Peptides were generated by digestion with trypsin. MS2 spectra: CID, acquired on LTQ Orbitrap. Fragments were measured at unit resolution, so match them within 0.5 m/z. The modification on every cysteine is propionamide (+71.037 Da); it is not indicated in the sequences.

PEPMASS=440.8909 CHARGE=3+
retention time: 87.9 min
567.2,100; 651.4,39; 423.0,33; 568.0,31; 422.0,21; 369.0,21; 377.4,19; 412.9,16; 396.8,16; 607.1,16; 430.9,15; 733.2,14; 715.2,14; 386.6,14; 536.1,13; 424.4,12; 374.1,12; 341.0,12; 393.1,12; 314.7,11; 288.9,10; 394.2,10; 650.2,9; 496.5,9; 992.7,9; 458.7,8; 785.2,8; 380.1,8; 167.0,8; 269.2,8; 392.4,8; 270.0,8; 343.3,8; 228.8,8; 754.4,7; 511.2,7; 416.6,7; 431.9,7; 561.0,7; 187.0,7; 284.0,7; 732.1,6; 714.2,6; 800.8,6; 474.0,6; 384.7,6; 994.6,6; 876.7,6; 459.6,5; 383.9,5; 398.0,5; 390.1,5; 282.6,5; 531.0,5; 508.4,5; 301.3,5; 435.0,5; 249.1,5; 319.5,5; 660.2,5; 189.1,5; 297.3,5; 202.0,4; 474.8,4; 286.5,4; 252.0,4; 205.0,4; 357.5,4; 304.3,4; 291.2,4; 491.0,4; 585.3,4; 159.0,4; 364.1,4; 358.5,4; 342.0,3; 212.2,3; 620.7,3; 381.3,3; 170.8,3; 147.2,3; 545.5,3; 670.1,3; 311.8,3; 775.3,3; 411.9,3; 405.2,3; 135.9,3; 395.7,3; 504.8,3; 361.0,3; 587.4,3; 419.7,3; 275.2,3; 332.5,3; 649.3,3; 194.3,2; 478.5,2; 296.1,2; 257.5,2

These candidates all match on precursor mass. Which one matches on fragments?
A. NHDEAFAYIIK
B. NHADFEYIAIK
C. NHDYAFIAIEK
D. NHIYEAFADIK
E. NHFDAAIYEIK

A fits best. For the b and y ions, the match counts are 19 for A, 10 for B, 6 for C, 9 for D and 8 for E.

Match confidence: 99%
Peak assignments:
536.1 → y_4+
607.1 → y_5+
754.4 → y_6+
412.9 → y_7++
252.0 → b_2+
567.2 → b_5+
714.2 → b_6+
785.2 → b_7+
393.1 → b_7++
135.9 → Y immonium